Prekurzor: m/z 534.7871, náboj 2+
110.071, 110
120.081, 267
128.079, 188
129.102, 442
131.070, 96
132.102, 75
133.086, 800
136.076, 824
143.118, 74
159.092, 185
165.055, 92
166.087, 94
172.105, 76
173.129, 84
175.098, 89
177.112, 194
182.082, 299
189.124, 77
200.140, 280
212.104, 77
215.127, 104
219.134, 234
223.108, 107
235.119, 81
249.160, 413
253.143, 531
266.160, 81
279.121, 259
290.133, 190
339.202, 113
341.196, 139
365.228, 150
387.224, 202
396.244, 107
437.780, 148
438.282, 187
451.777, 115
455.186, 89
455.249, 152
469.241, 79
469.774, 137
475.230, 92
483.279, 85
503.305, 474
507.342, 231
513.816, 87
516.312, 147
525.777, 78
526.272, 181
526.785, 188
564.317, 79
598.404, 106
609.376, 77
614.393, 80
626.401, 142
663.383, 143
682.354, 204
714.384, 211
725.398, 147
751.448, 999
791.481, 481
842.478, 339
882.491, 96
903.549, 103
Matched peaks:
- 132.102: y1 +L
- 219.134: y2 +S
- 387.224: y4 +PA
- 614.393: y6 +KV
- 751.448: y7 +H
- 882.491: y8 +M
- 455.186: b3 +WMH
- 682.354: b5 +KV
- 469.241: b8(2+) +PAS
- 290.133: a2
- 525.777: prec-H2O(2+)
- 526.272: prec-NH3(2+)
- 365.228: internal HKV
- 110.071: immonium H
- 159.092: immonium W
Assignment: WMHKVPASL 99%
Modifications: none
Molecular formula: C50H77N13O11S
Monoisotopic mass: 1067.5586 Da
Precursor mass error: +1.0 ppm
Matched intensity: 23%
Bond coverage: 6 of 8
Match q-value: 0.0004
Protein: B-cell antigen receptor complex-associated protein alpha chain (CD79A, P11912)
Species: Homo sapiens
Observed mass: 1067.560 Da

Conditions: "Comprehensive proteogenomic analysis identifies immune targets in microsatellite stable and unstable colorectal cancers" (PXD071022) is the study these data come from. The sample was sourced from Homo sapiens. Experimental condition: material: primary tumor tissue (colon); clinical group: colorectal adenocarcinoma; extract: HLA class I peptides (W6/32 immunoprecipitation). Prep note: protease digestion skipped. Mass spectrometer used: Orbitrap Ascend.